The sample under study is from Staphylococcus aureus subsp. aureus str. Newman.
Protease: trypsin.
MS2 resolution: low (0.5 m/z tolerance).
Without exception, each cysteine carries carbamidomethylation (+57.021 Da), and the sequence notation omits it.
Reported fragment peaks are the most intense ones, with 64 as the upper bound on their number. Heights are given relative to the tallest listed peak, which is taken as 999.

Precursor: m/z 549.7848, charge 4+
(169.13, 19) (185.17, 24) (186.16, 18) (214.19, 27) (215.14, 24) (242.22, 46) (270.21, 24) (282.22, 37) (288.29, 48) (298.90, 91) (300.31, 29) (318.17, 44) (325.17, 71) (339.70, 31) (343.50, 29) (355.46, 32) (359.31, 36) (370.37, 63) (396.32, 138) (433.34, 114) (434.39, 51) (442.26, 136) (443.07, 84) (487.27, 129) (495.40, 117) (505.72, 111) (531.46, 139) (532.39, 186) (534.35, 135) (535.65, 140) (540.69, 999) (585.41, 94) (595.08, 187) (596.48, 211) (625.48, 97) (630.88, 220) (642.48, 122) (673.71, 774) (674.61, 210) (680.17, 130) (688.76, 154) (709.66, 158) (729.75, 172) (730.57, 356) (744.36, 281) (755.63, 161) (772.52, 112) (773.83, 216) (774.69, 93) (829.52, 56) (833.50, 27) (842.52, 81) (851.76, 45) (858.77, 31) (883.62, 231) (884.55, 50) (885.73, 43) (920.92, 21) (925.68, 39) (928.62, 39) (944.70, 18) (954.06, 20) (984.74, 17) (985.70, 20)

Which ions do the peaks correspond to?
| m/z | ion |
|---|---|
| 730.57 | y14++ |
| 744.36 | b13++ |
| 596.48 | y6 |
| 595.08 | y17+++ or b16-H2O+++ |
| 709.66 | y7 |
| 396.32 | y4 |
| 495.40 | y5 |
| 298.90 | y6++ |
| 842.52 | b15-H2O++ |
| 851.76 | b15++ |
| 925.68 | y9 |
| 355.46 | y7++ |
| 300.31 | b5++ |

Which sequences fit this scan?
NYHALHYVSEGTDLTVGLAK[Label:13C(6)15N(2)]
Confidence in the match: very high
Other contenders: nothing close

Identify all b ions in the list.
b5, b13 and b15.

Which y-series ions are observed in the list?
y4, y5, y6, y7, y9 and y14.

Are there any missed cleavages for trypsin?
No, none.